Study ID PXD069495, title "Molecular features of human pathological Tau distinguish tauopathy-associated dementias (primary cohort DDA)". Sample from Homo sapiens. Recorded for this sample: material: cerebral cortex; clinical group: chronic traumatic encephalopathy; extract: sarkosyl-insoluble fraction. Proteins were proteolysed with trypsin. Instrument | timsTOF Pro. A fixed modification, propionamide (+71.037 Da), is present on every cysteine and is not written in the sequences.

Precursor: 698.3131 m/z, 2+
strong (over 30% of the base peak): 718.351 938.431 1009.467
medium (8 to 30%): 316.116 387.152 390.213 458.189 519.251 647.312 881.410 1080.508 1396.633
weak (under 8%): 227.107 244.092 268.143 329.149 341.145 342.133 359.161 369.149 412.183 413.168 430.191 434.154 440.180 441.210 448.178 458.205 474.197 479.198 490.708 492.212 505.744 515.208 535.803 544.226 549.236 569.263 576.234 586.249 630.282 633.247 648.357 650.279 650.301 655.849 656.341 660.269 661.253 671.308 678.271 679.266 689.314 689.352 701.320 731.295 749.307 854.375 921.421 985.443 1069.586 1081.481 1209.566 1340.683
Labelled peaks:
- 938.431: y8
- 1009.467: y9
- 718.351: y6
- 881.410: y7
- 647.312: y5
- 1080.508: y10
- 519.251: y4
- 390.213: y3
- 316.116: b3
- 387.152: b4
- 458.189: b5
- 1209.566: y11
- 430.191: a5
- 650.279: a7
- 749.307: b8
- 441.210: y7++
- 689.314: prec-H2O++
- 630.282: y5-NH3
- 921.421: y8-NH3
- 660.269: b7-H2O
- 678.271: b7
- 701.320: y6-NH3
- 492.212: internal YAQE
- 515.208: b6
- 731.295: b8-H2O
- 440.180: b5-H2O
Candidates:
1) GEEAAGYAQESQR	99%
Modified residues: none
Theoretical neutral mass: 1394.6062 Da
Explained intensity: 76%
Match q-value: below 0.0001
Species: Homo sapiens
Precursor neutral mass: 1394.612 Da
Order not fixed by the main ion series: G1-E2, S11-R13